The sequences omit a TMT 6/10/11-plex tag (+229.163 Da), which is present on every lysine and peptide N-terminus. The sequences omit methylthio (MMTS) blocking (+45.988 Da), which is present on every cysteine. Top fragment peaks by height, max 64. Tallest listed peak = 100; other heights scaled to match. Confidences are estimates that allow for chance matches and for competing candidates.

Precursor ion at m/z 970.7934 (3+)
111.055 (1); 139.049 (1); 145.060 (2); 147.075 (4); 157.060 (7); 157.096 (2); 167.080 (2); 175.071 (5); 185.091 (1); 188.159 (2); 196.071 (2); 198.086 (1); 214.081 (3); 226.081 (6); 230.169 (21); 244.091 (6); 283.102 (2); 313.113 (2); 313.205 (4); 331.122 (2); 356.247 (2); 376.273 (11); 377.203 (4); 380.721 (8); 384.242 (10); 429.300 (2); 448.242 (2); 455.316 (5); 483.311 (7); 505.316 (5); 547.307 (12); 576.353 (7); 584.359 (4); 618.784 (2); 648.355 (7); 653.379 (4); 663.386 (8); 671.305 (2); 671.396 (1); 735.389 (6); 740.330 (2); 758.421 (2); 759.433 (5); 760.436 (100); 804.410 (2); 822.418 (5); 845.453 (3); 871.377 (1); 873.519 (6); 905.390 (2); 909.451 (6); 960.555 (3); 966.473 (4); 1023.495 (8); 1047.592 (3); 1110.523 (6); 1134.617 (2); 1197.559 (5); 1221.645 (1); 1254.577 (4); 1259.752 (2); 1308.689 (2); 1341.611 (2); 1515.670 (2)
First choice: M[+15.9949]AVTSSSGGSSGSSSSSSSSSIPSAEK, confident
Chemical formula: C109[13C]8H198N30[15N]2O51S; Theoretical neutral mass: 2909.3813 Da; Mass error: -7.9 ppm; Species: Rattus norvegicus; Stretches of unproven order: none
Labelled peaks: 145.060 int SG, 147.075 int SS-CO, 157.060 int SS-H2O, 157.096 int PS-CO, 167.080 int PS-H2O, 175.071 int SS, 185.091 int PS, 230.169 cleaved tag, 376.273 y1, 377.203 b1, 380.721 y5++, 384.242 b2-CH4SO, 448.242 b2, 483.311 b3-CH4SO, 505.316 y2, 547.307 b3, 576.353 y3, 584.359 b4-CH4SO, 648.355 b4, 663.386 y4, 735.389 b5, 758.421 b6-CH4SO, 760.436 y5, 804.410 b6-H2O, 822.418 b6, 845.453 b7-CH4SO, 873.519 y6, 909.451 b7, 960.555 y7, 966.473 b8, 1023.495 b9, 1047.592 y8, 1110.523 b10, 1134.617 y9, 1197.559 b11, 1221.645 y10, 1254.577 b12, 1308.689 y11, 1341.611 b13, 1515.670 b15

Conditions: Organisms in this study: Mus musculus and Rattus norvegicus. Digest: trypsin. Spectra were acquired on Q Exactive HF.